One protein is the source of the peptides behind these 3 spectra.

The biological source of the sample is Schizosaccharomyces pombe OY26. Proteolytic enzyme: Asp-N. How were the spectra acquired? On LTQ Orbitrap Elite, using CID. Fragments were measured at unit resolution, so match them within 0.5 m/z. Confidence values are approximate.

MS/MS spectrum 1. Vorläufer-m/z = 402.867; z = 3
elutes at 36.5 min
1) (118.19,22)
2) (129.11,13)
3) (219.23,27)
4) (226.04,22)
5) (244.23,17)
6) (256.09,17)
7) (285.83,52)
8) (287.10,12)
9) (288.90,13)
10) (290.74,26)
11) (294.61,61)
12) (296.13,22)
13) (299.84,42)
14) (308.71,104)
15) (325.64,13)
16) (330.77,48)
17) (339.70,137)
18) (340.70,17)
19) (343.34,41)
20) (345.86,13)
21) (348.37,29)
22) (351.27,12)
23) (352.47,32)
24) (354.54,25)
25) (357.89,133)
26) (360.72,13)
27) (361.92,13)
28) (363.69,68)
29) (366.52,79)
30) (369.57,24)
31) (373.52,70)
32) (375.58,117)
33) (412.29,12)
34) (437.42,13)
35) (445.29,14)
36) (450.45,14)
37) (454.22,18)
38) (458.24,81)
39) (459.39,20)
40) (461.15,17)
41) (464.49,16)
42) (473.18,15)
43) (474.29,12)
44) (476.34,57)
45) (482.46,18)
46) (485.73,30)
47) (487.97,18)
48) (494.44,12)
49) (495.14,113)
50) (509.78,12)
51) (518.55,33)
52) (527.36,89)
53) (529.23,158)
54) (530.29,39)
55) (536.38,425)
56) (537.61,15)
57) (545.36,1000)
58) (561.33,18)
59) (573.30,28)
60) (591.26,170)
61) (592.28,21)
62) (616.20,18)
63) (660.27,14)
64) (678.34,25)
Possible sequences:
  DKVDASDKETV [very strong]
Assigned peaks: {"118.19": "y1", "219.23": "y2", "348.37": "y3", "476.34": "y4", "591.26": "y5", "296.13": "y5++", "678.34": "y6", "339.70": "y6++", "375.58": "y7++", "343.34": "b3", "458.24": "b4", "529.23": "b5", "308.71": "b6++", "495.14": "b9++", "545.36": "b10++", "536.38": "b10-H2O++", "459.39": "b4 M+1", "530.29": "b5 M+1", "592.28": "y5 M+1"}

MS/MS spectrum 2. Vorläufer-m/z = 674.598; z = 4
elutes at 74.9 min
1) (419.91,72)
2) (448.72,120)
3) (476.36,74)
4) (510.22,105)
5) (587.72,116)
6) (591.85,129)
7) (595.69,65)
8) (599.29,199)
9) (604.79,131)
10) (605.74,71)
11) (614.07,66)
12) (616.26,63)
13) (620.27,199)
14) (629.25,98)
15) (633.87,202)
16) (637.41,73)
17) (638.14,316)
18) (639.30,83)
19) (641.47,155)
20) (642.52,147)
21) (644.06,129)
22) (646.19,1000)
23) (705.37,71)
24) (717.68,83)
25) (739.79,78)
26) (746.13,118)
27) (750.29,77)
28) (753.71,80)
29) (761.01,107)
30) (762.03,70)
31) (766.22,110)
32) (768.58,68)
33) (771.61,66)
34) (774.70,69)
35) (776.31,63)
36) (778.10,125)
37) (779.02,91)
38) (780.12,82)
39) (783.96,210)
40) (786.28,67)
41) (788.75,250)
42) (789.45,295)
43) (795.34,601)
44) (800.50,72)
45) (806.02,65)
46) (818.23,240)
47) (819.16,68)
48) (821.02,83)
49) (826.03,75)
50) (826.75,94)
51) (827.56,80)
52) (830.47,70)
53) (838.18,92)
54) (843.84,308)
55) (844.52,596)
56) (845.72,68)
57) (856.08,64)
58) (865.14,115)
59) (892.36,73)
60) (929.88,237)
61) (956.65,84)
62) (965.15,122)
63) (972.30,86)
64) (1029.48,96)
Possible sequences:
  DKGRLSKEEIDRMVAEAEKYKAE [very strong]
Assigned peaks: {"510.22": "y4", "865.14": "b15++", "929.88": "b16++", "965.15": "b17++", "1029.48": "b18++", "783.96": "b20+++", "620.27": "y5-H2O or b16+++", "638.14": "y5 or y16+++", "826.75": "b21+++ or y14++"}

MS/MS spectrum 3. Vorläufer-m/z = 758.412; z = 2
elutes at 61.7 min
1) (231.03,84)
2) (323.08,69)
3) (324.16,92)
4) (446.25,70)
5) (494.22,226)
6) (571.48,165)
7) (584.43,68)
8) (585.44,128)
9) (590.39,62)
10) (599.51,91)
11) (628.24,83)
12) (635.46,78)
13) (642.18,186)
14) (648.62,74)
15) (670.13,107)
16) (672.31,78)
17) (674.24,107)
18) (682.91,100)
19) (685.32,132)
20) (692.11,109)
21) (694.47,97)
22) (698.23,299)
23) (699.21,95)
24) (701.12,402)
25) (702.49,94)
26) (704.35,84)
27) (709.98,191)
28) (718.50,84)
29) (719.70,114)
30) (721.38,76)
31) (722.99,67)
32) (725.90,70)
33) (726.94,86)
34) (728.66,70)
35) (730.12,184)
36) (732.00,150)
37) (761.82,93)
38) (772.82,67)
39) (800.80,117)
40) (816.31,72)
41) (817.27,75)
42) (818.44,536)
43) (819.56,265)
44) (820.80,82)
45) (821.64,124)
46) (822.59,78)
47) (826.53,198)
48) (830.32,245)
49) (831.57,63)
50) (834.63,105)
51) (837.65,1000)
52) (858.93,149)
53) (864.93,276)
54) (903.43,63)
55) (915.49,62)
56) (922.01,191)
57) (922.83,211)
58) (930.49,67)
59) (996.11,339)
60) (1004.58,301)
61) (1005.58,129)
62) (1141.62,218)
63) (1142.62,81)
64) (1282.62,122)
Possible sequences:
  DMKHWPFKVISK [very strong]
Assigned peaks: {"446.25": "y4", "721.38": "y6", "818.44": "y7", "1004.58": "y8", "1141.62": "y9", "571.48": "y9++", "635.46": "y10++", "701.12": "y11++", "698.23": "b5", "585.44": "b9++", "1282.62": "b10", "685.32": "b11++", "704.35": "y6-NH3", "494.22": "b4-H2O", "699.21": "b5 M+1", "819.56": "y7 M+1", "1005.58": "y8 M+1", "1142.62": "y9 M+1"}

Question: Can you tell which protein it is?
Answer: Probable heat shock protein ssa2 (ssa2, O59855).

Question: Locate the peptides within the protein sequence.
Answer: DMKHWPFKVISK (84-95), DKGRLSKEEIDRMVAEAEKYKAE (504-526), DKVDASDKETV (558-568).

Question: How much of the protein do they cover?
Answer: 46 of the 647 residues, or 7%.